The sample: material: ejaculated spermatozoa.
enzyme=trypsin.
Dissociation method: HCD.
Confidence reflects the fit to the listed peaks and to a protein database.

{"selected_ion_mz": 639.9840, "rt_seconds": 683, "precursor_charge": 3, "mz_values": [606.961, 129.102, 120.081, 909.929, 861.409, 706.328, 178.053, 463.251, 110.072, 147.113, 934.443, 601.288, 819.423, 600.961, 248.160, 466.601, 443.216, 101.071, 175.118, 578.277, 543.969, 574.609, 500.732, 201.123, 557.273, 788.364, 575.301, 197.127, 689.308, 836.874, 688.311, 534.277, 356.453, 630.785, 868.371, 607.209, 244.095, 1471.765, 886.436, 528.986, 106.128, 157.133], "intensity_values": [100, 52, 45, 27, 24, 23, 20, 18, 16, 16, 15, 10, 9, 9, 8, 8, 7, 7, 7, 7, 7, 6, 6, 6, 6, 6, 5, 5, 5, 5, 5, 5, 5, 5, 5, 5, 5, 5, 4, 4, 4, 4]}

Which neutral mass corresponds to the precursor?
1916.930 Da, the result of (m/z minus 1.00728) times 3.

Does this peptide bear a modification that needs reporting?
Modifications to report: none.

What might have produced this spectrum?
VPGEKESEKDLQDSQTK 99%

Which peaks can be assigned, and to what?
147.113: y1, 248.160: y2, 463.251: y4, 578.277: y5, 706.328: y6, 819.423: y7, 934.443: y8, 861.409: y15++, 574.609: y15+++, 909.929: y16++, 606.961: y16+++, 197.127: b2, 129.102: y1-H2O, 689.308: y6-NH3, 101.071: imm Q